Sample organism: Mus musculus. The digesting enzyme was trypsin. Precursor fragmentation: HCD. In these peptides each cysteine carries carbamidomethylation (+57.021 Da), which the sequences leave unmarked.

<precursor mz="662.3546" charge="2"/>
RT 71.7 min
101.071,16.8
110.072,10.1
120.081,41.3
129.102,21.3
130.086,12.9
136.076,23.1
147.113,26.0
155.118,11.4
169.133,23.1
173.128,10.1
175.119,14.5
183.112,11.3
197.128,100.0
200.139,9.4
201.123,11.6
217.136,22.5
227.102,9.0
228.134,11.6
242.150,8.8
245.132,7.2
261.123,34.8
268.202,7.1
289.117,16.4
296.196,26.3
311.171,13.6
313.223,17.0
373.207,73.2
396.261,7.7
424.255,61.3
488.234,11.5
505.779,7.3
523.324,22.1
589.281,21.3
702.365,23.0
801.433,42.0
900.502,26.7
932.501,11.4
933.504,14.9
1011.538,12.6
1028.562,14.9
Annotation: 147.113: y1; 136.076: Imm-Y; 217.136: a2; 129.102: y1-H2O; 101.071: Imm-Q; 130.086: y1-NH3; 245.132: b2
Call: MLSVQEAAAYLK (0.60)